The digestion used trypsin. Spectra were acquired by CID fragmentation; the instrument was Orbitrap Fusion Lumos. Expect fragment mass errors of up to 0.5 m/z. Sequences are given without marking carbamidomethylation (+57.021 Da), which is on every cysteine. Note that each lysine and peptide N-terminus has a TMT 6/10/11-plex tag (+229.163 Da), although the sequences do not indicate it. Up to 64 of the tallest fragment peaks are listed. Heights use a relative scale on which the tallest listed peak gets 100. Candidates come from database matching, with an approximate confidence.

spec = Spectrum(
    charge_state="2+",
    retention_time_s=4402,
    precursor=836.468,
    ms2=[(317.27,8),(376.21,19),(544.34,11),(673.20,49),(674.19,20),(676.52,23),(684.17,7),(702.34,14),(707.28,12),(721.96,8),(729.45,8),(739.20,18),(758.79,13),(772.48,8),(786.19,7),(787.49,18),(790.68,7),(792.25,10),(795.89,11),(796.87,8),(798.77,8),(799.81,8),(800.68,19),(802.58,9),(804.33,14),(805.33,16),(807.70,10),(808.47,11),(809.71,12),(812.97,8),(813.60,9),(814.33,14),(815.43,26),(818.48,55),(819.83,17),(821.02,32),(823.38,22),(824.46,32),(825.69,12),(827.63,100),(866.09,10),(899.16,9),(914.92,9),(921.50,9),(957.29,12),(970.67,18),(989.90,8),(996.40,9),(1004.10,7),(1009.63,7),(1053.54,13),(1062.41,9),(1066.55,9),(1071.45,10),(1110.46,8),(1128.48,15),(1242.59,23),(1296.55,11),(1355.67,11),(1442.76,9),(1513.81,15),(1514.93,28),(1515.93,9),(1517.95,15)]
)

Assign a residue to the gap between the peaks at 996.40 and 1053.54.
Taking the difference yields 57.14, in agreement with glycine (G), residue mass 57.02.

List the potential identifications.
SINGTFFGGWK, 99%

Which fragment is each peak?
b1+ at 317.27, y1+ at 376.21, b3+ or y2-H2O+ at 544.34, b5+ at 702.34, y5+ at 823.38, prec-H2O++ at 827.63, b7+ at 996.40, b8+ at 1053.54, y7+ at 1071.45, y8+ at 1128.48, y9+ at 1242.59, b10+ at 1296.55, y10+ at 1355.67

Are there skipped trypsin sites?
Zero missed sites.

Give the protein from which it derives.
All-trans-retinol dehydrogenase [NAD(+)] ADH4 (Adh4, Q9QYY9), residues 316 to 326.